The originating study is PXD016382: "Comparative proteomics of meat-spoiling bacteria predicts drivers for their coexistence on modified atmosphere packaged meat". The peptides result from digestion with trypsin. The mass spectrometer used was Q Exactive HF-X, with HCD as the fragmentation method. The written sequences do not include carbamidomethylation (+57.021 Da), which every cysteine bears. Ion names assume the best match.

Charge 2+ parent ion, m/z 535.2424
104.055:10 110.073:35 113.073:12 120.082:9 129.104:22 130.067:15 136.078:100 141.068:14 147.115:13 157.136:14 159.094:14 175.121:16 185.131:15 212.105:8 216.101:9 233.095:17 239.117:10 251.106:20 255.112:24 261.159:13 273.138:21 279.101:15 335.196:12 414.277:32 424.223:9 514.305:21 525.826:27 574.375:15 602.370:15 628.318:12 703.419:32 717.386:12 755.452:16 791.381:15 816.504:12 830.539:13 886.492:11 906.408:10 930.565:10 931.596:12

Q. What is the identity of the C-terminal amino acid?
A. Lysine, symbol K.

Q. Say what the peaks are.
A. 147.115 [y1 +K], 261.159 [y2 +N], 424.223 [y3 +Y], 628.318 [y5 +GF], 791.381 [y6 +Y], 906.408 [y7 +D], 279.101 [b2 +YD], 129.104 [y1-18], 251.106 [a2], 120.082 [imm. F], 136.078 [imm. Y]

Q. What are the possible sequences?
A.
- YDYGFYNK - 99%

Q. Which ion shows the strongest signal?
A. The identity of the m/z 136.078 peak is imm. Y: the immonium ion of tyrosine.

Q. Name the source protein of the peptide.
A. Z1 domain-containing protein (MX635_10170, A0AAW8RBB1, Carnobacterium divergens), residues 696 to 703.

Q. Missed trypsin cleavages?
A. The peptide contains none.